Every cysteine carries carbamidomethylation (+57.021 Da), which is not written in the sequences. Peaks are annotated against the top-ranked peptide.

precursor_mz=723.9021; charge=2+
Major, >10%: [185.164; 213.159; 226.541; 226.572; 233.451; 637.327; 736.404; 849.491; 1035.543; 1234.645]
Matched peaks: [(637.327, "y5+"), (736.404, "y6+"), (849.491, "y7+"), (1035.543, "y9+"), (1234.645, "y11+"), (213.159, "b2+"), (185.164, "a2+")]
Call: IVAQGEIVGLYER
Posterior probability: 90%
PTMs: none | Theoretical neutral mass: 1445.7878 Da | Share of listed intensity explained: 64% | Bond coverage: 5 of 12 | Protein match: Phospholipid-binding protein, PBP family (SAMN02745226_01812, A0A1M7TC50) | Location: 186-198 | Protein's organism: Fervidobacterium gondwanense | Order not shown by the fragments: I1-V2, A3-Q4, G5-E6, G9-R13

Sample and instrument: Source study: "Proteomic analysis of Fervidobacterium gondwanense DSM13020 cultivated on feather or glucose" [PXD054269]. The sample was sourced from Fervidobacterium gondwanense DSM 13020. Experimental condition: strain: DSM 13020; genome: CP126501. Digestion: trypsin. Analysis was carried out on Orbitrap Exploris 480.